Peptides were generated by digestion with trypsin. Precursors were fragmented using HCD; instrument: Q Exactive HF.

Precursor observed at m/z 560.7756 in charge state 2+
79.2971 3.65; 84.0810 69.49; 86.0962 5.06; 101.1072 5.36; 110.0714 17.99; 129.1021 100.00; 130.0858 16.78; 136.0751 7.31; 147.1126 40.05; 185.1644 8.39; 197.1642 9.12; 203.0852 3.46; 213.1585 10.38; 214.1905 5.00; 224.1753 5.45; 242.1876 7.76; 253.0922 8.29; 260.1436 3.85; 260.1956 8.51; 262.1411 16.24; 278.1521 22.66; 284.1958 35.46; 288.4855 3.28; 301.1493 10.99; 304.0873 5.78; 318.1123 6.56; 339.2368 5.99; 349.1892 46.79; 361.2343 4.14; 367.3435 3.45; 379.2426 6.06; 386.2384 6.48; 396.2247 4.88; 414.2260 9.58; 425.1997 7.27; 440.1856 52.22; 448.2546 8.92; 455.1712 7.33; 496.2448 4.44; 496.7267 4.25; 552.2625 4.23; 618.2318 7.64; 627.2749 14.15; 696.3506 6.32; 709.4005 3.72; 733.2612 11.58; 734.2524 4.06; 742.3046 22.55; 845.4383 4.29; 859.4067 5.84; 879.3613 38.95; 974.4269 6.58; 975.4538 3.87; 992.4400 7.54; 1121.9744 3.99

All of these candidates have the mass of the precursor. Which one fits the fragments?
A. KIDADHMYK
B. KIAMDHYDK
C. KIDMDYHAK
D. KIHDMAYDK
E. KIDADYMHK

Answer: D, KIHDMAYDK. The b and y ions that match come to 7 for A, 11 for B, 7 for C, 15 for D and 7 for E.

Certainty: 99%
Peak annotations: {"y1 +K": 147.1126, "y2 +D": 262.1411, "y3 +Y": 425.1997, "y4 +A": 496.2448, "y5 +M": 627.2749, "y6 +D": 742.3046, "y7 +H": 879.3613, "y7 2+": 440.1856, "y8 +I": 992.4400, "y8 2+": 496.7267, "b2 +KI": 242.1876, "b3 +H": 379.2426, "b6 +DMA": 696.3506, "b7 +Y": 859.4067, "b8 +D": 974.4269, "y1-H2O": 129.1021, "y1-NH3": 130.0858, "b2-H2O": 224.1753, "b3-H2O": 361.2343, "a1": 101.1072, "a2": 214.1905, "precursor-NH3 2+": 552.2625, "int(MA)": 203.0852, "int(HD)": 253.0922, "int(DMA)": 318.1123, "int(HDMA)": 455.1712, "imm. K-NH3": 84.0810, "imm. L/I": 86.0962, "imm. H": 110.0714, "imm. Y": 136.0751}